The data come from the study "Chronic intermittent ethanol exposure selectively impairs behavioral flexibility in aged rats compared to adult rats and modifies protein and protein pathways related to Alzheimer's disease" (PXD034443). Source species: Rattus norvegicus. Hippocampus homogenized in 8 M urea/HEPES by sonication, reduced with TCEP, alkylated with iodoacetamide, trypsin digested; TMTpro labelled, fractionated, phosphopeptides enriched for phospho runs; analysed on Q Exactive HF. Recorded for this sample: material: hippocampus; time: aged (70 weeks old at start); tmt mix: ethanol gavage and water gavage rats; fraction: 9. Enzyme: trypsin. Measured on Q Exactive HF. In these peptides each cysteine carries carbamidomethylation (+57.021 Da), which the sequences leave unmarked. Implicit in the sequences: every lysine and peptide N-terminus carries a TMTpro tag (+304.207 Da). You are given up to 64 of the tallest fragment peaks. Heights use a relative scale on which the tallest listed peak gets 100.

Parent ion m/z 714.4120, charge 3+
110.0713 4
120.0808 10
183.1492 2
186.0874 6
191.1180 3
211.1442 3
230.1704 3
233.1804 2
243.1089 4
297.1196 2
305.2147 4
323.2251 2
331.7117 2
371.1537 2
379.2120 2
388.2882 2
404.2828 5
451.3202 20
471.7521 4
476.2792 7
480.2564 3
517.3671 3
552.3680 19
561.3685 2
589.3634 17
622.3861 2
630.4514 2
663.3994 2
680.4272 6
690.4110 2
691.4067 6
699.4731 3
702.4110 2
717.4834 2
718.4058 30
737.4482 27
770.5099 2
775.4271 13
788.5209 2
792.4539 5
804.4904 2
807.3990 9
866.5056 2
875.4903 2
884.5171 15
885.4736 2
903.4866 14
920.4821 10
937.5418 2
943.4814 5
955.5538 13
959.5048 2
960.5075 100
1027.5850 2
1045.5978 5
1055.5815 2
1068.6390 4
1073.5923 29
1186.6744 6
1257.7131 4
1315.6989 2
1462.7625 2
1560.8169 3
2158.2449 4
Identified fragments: 960.51 = b7; 718.41 = b4; 1073.59 = b8; 737.45 = y4; 451.32 = y1; 552.37 = y2; 589.36 = b3; 884.52 = y5; 903.49 = b6; 955.55 = y6; 775.43 = b5; 120.08 = imm(F); 476.28 = b2; 186.09 = internal GQ; 1186.67 = b9; 680.43 = y3; 1045.60 = a8; 943.48 = b7-NH3; 243.11 = internal GQG; 1068.64 = y7; 1257.71 = b10; 305.21 = whole tag; 663.40 = y3-NH3; 866.51 = y5-H2O; 885.47 = b6-H2O; 1055.58 = b8-H2O; 937.54 = y6-H2O; 331.71 = y3-H2O++; 690.41 = a4; 561.37 = a3; 875.49 = a6
ID: GNLEGQGLIAFGQTK, probability 0.99
PTMs: only the fixed ones
Formula: C83[13C]14H159N21[15N]4O28
Precursor mass error: +0.2 ppm
Backbone bonds with an ion: 13 of 14
Protein match: Solute carrier family 25 member 44 (Slc25a44, A6J675)
Protein positions: 176-190
Protein's organism: Rattus norvegicus
Neutral mass: 2140.214 Da